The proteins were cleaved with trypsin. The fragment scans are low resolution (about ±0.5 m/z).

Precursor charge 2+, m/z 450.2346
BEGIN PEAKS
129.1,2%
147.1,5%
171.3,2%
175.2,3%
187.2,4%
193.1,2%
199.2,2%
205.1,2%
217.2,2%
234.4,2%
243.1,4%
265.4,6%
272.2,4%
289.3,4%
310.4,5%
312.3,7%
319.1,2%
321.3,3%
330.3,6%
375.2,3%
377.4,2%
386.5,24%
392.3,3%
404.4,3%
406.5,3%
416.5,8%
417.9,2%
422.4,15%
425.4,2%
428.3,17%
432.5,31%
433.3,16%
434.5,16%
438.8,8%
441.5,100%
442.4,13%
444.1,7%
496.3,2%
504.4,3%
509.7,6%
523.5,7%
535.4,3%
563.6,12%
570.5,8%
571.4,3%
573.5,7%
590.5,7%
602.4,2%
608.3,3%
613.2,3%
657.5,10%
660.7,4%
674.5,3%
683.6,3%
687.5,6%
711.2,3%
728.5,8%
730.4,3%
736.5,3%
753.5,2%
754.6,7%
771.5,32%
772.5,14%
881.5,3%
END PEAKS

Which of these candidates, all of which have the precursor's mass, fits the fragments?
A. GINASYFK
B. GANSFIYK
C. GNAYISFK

The answer is B, GANSFIYK.

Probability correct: 0.90
What each peak is:
310.4,y2
312.3,b4-H2O
330.3,b4
386.5,y6 2+
441.5,parent-H2O 2+
570.5,y4
571.4,y4 isotope
573.5,b6-NH3
590.5,b6
657.5,y5
736.5,b7-NH3
754.6,y6-NH3
771.5,y6
772.5,y6 isotope